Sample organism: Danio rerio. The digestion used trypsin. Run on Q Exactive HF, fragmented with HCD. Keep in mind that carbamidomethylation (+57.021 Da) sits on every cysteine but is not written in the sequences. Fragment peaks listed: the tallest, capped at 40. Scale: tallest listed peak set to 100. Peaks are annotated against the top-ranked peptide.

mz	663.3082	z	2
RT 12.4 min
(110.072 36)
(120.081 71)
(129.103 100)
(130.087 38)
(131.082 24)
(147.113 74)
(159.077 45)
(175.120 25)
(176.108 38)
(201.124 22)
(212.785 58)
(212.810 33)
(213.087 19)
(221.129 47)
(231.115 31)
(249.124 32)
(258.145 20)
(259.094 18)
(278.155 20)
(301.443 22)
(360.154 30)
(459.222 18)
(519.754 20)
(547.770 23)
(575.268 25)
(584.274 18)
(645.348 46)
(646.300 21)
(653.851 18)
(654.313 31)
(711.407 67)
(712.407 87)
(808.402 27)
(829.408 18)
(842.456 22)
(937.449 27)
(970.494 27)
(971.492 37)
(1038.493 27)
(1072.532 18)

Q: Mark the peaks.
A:
y_1 147.11
y_2 278.16
y_7 808.40
y_8 937.45
y_9 1038.49
y_9^2 519.75
y_10^2 584.27
b_2 159.08
b_6 646.30
y_1-H2O 129.10
y_1-NH3 130.09
y_10-H2O^2 575.27
a_2 131.08
p-H2O^2 654.31

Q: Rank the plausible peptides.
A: {"SAETEKEMAAMK": "99%"}